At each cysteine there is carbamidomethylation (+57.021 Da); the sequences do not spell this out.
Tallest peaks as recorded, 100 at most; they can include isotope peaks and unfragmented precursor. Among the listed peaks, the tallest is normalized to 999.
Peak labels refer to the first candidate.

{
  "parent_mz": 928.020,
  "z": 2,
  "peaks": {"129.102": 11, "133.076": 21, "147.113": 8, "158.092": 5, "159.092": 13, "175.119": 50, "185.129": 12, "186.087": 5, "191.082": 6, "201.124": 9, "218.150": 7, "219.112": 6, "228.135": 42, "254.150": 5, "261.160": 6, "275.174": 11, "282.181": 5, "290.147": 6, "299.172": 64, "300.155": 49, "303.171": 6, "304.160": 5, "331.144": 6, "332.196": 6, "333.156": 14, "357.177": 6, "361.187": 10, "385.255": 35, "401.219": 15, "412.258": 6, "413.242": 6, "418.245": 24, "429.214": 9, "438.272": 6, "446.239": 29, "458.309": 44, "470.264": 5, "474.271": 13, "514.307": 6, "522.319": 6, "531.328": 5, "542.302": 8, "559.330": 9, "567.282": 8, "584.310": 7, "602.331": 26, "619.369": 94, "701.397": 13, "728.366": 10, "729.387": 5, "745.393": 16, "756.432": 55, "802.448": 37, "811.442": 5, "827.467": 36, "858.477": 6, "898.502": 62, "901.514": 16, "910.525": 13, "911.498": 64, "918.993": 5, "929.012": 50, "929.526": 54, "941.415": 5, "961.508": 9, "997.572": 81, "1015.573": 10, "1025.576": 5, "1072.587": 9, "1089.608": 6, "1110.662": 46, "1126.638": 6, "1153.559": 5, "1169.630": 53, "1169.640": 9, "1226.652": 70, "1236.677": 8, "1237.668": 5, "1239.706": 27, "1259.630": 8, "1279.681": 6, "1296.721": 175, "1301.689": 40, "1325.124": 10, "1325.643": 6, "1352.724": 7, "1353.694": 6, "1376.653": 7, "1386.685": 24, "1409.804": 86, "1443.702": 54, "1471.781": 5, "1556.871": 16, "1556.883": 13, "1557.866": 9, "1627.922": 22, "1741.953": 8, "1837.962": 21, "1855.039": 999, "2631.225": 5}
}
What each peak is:
175.119,y1 +R
385.255,y3 +PI
522.319,y4 +H
619.369,y5 +P
756.432,y6 +H
827.467,y7 +A
898.502,y8 +A
997.572,y9 +V
1110.662,y10 +I
1239.706,y11 +E
1296.721,y12 +G
1409.804,y13 +L
1556.871,y14 +F
1627.922,y15 +A
1741.953,y16 +N
228.135,b2 +LN
299.172,b3 +A
446.239,b4 +F
559.330,b5 +L
745.393,b7 +GE
858.477,b8 +I
1236.677,b12
158.092,y1-NH3
1279.681,y12-NH3
429.214,b4-NH3
542.302,b5-NH3
728.366,b7-NH3
418.245,a4
531.328,a5
1855.039,precursor
300.155,internal-LGE
332.196,internal-AFL
333.156,internal-NAF
413.242,internal-LGEI
1557.866,y14 isotope
Match: LNAFLGEIVAAHPHPIR (prob. 99%)
Modified residues: none
Theoretical neutral mass: 1854.0264 Da
Matched intensity: 69%
Bonds covered: 15 of 16
Protein's organism: Streptomyces rimosus
Measured neutral mass: 1854.025 Da
Stretches of unproven order: P15-I16

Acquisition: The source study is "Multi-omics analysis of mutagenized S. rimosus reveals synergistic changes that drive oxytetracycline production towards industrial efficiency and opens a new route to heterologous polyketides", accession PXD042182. The sample originates from Streptomyces rimosus subsp. rimosus. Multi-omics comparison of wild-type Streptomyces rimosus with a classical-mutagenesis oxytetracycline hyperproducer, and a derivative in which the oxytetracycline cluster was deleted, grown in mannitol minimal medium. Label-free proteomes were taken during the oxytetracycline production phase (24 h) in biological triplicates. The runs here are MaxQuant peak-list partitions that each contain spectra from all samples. Sample conditions: material: cells. The proteins underwent trypsin digestion. Which instrument? Q Exactive HF. Peaks come from MaxQuant's processed lists, in which most multiply charged fragments are given as 1+.